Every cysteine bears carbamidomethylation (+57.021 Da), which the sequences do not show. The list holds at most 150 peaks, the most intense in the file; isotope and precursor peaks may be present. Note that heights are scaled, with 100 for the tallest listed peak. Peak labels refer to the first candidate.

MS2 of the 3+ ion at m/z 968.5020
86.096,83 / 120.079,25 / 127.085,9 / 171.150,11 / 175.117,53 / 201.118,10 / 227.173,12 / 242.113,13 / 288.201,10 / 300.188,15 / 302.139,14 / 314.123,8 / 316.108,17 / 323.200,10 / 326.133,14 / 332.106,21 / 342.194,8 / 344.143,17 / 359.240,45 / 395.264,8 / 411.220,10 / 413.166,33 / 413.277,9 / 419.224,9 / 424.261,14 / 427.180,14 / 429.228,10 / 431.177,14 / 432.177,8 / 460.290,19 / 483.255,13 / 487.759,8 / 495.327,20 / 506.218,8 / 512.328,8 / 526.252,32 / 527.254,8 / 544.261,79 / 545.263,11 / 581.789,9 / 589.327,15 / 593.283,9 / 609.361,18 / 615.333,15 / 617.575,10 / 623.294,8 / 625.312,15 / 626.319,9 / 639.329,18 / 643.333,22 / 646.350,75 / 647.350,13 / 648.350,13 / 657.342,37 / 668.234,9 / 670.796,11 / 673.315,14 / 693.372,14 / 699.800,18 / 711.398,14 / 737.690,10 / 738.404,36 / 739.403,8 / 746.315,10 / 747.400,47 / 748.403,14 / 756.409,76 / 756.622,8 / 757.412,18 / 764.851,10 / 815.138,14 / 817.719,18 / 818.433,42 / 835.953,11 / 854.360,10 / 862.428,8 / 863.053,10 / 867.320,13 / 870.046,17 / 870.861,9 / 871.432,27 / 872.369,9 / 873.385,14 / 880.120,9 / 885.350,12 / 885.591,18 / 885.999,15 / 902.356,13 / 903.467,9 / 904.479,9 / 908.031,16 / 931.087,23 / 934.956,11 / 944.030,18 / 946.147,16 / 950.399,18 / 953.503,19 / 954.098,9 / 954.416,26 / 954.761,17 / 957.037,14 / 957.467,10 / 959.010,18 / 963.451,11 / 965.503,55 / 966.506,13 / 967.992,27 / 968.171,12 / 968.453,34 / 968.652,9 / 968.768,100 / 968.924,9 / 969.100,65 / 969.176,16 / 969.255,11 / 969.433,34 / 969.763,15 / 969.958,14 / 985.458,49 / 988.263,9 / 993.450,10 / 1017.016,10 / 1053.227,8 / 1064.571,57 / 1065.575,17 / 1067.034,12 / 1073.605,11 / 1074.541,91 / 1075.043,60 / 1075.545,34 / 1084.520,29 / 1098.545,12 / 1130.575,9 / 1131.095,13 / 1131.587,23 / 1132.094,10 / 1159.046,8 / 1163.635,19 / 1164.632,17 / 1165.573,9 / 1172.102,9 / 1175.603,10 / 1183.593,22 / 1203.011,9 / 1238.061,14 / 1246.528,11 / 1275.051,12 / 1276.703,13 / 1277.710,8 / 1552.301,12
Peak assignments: 175.117 is y1 +R; 288.201 is y2 +L; 359.240 is y3 +A; 460.290 is y4 +T; 589.327 is y5 +E; 646.350 is y6 +G; 747.400 is y7 +T; 818.433 is y8 +A; 965.503 is y9 +F; 483.255 is y9^2; 1064.571 is y10 +V; 1163.635 is y11 +V; 1276.703 is y12 +I; 903.467 is y17^2; 1074.541 is y21^2; 1131.095 is y22^2 +L; 344.143 is b3 +VDE; 431.177 is b4 +S; 544.261 is b5 +I; 643.333 is b6 +V; 756.409 is b7 +L; 1098.545 is b11; 1017.016 is y20-H2O^2; 1172.102 is y23-NH3^2; 326.133 is b3-H2O; 413.166 is b4-H2O; 526.252 is b5-H2O; 625.312 is b6-H2O; 738.404 is b7-H2O; 615.333 is a6; 242.113 is internal PSG; 332.106 is internal DES; 413.277 is internal SIVL; 419.224 is internal VFAT; 86.096 is L/I immonium; 120.079 is F immonium; 432.177 is b4+i; 527.254 is b5-H2O+i; 545.263 is b5+i; 626.319 is b6-H2O+i; 647.350 is y6+i; 739.403 is b7-H2O+i; 748.403 is y7+i; 757.412 is b7+i; 966.506 is y9+i; 1065.575 is y10+i; 1075.043 is y21^2+i; 1075.545 is y21^2+2i; 1131.587 is y22^2+i; 1132.094 is y22^2+2i; 1164.632 is y11+i; 1277.710 is y12+i
Peptide candidates:
  VDESIVLPSGTGQDTQIVVFATGETALR - near certain, 99%
Chemical formula: C126H207N33O45
Monoisotopic mass: 2902.4924 Da
Mass error: -2.8 ppm
Backbone bonds with an ion: 18 of 27
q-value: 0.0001
From protein: Large ribosomal subunit protein uL1 (rpl1P, I3R885)
Taxon: Haloferax mediterranei
Order taken from the database: V1-E3, P8-T11, G12-Q16

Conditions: Sampled organism(s): Haloferax mediterranei ATCC 33500. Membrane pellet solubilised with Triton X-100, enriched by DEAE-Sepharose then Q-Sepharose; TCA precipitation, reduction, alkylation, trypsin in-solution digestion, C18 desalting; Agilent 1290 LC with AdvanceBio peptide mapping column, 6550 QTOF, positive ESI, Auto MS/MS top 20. The sample: strain: R-4 (ATCC 33500); material: membrane fraction (detergent micelles); genotype: wild type; treatment: anaerobic with 50 mM nitrate (denitrifying); time: 6 days anaerobic incubation; medium: 20% salt water with 0.5% yeast extract; extract: Triton X-100 solubilised membrane proteins; method: reversed-phase peptide LC, positive ESI QTOF, Auto MS/MS. Proteins were subjected to digestion with trypsin. Which fragmentation method? CID.